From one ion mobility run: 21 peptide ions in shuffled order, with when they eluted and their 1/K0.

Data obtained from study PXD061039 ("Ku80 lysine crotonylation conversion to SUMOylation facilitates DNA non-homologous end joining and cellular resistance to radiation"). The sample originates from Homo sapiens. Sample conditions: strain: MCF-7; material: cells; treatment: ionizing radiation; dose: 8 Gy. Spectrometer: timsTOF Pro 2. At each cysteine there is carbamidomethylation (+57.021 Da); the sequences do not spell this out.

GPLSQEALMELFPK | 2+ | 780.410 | 74.5 min | 1.054
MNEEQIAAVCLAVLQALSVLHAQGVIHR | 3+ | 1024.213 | 86.9 min | 1.176
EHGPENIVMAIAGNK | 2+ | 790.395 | 40.3 min | 1.047
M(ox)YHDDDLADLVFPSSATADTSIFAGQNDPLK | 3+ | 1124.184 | 78.8 min | 1.079
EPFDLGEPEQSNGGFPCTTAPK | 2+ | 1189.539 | 48.9 min | 1.274
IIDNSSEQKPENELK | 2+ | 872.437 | 9.1 min | 1.098
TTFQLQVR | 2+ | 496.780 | 25.3 min | 0.835
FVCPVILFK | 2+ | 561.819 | 60.4 min | 0.904
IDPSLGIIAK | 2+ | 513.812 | 40.0 min | 0.871
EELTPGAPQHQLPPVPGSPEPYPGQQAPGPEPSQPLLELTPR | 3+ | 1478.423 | 65.8 min | 1.181
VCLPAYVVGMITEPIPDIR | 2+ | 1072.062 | 84.6 min | 1.237
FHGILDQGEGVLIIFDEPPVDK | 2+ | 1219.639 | 79.6 min | 1.315
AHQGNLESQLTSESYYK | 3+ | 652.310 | 25.5 min | 0.869
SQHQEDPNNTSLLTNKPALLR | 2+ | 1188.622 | 28.8 min | 1.254
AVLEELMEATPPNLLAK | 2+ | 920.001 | 77.4 min | 1.186
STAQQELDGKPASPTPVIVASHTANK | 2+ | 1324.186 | 21.1 min | 1.317
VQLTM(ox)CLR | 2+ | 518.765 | 30.2 min | 0.823
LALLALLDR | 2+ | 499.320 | 72.9 min | 0.868
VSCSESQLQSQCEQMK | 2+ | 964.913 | 11.8 min | 1.137
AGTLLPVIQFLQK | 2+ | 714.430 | 79.0 min | 1.012
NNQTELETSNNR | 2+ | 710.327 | 4.4 min | 0.967